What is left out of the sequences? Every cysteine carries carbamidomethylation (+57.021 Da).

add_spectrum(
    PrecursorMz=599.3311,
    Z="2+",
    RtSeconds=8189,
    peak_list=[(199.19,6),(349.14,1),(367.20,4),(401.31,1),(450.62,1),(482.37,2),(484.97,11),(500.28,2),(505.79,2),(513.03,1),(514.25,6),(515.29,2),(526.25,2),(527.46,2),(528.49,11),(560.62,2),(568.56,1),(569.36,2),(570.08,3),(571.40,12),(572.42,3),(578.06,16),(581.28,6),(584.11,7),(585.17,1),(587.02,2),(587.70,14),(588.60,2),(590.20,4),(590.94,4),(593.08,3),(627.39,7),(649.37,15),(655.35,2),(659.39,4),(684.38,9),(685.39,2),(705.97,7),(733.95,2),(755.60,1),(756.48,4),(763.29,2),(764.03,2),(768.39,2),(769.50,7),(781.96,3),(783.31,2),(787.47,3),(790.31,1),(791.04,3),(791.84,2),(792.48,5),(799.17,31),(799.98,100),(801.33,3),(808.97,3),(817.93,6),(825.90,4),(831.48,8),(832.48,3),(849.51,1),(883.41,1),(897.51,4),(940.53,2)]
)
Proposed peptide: (+43.01)-VSHFLPWIR
ID confidence: 0.80
Could also be: something else, 0.20
Assigned peaks:
m/z 367.20: b3
m/z 484.97: y7^2
m/z 514.25: b4
m/z 515.29: b4+i
m/z 528.49: y8^2
m/z 571.40: y4
m/z 572.42: y4+i
m/z 627.39: b5
m/z 684.38: y5
m/z 685.39: y5+i
m/z 831.48: y6
m/z 832.48: y6+i

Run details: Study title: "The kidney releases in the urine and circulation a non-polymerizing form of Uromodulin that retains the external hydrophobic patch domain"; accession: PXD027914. Species: Homo sapiens. Experimental condition: method: Orbitrap Fusion Lumos, trypsin digest, CID. Digestion was done with trypsin. Peptides were fragmented with CID. Low-resolution MS/MS; allow 0.5 m/z on fragment masses.